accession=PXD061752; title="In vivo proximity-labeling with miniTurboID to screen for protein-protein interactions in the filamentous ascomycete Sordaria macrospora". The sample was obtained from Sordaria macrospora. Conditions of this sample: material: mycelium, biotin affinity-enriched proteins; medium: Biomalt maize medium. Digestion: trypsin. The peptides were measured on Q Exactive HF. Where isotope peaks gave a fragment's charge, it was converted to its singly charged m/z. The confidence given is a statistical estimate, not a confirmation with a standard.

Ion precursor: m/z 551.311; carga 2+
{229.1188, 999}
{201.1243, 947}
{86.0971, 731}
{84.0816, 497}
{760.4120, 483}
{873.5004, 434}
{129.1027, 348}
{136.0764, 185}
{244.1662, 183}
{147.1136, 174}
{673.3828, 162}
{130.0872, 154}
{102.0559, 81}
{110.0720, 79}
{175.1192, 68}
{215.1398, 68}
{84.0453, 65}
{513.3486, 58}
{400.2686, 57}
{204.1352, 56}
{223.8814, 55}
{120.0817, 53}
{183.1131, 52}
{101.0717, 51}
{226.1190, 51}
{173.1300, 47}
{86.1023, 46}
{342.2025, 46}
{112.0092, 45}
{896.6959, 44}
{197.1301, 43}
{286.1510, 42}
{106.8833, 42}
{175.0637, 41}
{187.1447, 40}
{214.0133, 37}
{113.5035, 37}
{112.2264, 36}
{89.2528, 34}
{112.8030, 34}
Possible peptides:
- VELSC[Carbamidomethyl]LRPK	90%
PTMs: carbamidomethylation on C5 | Formula: C47H84N14O14S | Monoisotopic mass: 1100.6012 Da | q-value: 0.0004 | Protein match: Uncharacterized protein (SMACR_09422, A0A8S8ZG14) | Residues: 43-51 | Species: Sordaria macrospora | Residues the ladder does not order: V1-E2
Assigned peaks: 84.0453 immonium E-18, 84.0816 immonium K-17, 86.0971 immonium L/I, 102.0559 immonium E, 129.1027 y1-18, 130.0872 y1-17, 147.1136 y1, 201.1243 a2, 229.1188 b2, 244.1662 y2, 342.2025 b3, 400.2686 y3, 513.3486 y4, 673.3828 y5, 760.4120 y6, 873.5004 y7